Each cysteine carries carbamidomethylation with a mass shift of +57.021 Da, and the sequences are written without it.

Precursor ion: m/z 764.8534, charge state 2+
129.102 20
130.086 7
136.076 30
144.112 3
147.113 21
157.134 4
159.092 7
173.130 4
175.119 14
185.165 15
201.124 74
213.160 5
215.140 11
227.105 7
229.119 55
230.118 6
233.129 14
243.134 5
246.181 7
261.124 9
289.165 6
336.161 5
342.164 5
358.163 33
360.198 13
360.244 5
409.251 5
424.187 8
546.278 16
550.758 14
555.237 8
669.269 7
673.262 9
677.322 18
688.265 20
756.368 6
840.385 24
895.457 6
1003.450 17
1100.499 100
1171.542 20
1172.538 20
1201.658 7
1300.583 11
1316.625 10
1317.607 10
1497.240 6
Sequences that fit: {"DLEAP[Oxidation]FYMWANR": 0.60, "DLEAPFYM[Oxidation]WANR": 0.40}
Explained peaks under the best match:
129.102 20 n/a
130.086 7 n/a
136.076 30 Imm-Y
144.112 3 n/a
147.113 21 n/a
157.134 4 n/a
159.092 7 Imm-W
173.130 4 n/a
175.119 14 y1
185.165 15 n/a
201.124 74 a2
213.160 5 n/a
215.140 11 int LE-CO
227.105 7 n/a
229.119 55 b2
230.118 6 n/a
233.129 14 int P[Oxidation]F-CO
243.134 5 int LE
246.181 7 n/a
261.124 9 int P[Oxidation]F
289.165 6 y2
336.161 5 n/a
342.164 5 n/a
358.163 33 b3
360.198 13 y3
360.244 5 n/a
409.251 5 n/a
424.187 8 int P[Oxidation]FY
546.278 16 y4
550.758 14 y8++
555.237 8 n/a
669.269 7 n/a
673.262 9 n/a
677.322 18 y5
688.265 20 n/a
756.368 6 n/a
840.385 24 y6
895.457 6 n/a
1003.450 17 n/a
1100.499 100 y8
1171.542 20 y9
1172.538 20 y9 13C
1201.658 7 n/a
1300.583 11 y10
1316.625 10 n/a
1317.607 10 n/a
1497.240 6 n/a

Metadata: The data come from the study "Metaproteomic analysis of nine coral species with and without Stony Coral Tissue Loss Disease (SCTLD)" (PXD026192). Coral skeleton with tissue was lysed in 5% SDS by brushing and tip sonication, then reduced (DTT), alkylated (CAA) and trypsin-digested on micro S-traps; label-free bottom-up LC-MS/MS on an Orbitrap Fusion Lumos. Sample details: organism: Diploria labyrinthiformis; material: coral nubbin (tissue with skeleton). The peptides come from proteins digested with trypsin. Data acquired on Orbitrap Fusion Lumos.